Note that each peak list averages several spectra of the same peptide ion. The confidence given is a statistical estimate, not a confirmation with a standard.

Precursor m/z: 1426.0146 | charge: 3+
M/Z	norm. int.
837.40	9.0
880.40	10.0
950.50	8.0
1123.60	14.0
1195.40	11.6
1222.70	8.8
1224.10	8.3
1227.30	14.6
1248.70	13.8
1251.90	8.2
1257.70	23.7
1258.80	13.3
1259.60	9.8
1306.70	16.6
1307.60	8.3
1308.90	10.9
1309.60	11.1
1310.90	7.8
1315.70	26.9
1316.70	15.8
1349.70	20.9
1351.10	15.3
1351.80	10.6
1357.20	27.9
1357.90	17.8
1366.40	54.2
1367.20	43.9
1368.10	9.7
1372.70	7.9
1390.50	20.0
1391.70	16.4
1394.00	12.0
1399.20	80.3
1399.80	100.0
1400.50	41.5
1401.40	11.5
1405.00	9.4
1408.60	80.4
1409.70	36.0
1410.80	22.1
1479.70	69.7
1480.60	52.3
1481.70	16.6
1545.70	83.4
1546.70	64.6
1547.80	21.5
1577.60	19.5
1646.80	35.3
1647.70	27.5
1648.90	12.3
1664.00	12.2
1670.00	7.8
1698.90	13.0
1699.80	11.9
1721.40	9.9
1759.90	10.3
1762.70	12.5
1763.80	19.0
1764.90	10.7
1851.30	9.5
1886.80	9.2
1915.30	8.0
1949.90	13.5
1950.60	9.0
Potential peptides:
1. ARYDNFIGGEWVAPADGEYYQNLTPVTGQLLC(cam)EVASSGK (confidence 0.90)
PTMs: carbamidomethylation on C32 | Calculated mass: 4275.0219 Da | Share of listed intensity explained: 56% | Cleavages seen: 15 of 38 | Order taken from the database: A1-I7, G9-E10, A15-D16, G17-N22, P25-V26, T27-L30, C32-A35, S36-K39
Ions assigned:
| m/z | ion |
|---|---|
| 837.40 | y8 |
| 880.40 | b7 |
| 950.50 | y9 |
| 1123.60 | b10 |
| 1248.70 | y12 or y23-H2O^2+ |
| 1257.70 | y23^2+ |
| 1309.60 | b11 |
| 1315.70 | b23^2+ |
| 1349.70 | y13 |
| 1351.10 | y25^2+ |
| 1357.20 | b24-H2O^2+ |
| 1366.40 | b24^2+ |
| 1399.20 | y26^2+ |
| 1408.60 | b12 |
| 1409.70 | b12 iso1 |
| 1479.70 | b13 |
| 1480.60 | b13 iso1 |
| 1545.70 | y15 |
| 1546.70 | y15 iso1 |
| 1646.80 | y16 |
| 1664.00 | b30^2+ |
| 1670.00 | y31^2+ |
| 1698.90 | y32^2+ |
| 1759.90 | y17 |
| 1762.70 | b16 |
| 1949.90 | b35^2+ |

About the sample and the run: organism=Escherichia coli. Spectra were acquired by CID fragmentation. MS2 resolution: low (0.5 m/z tolerance).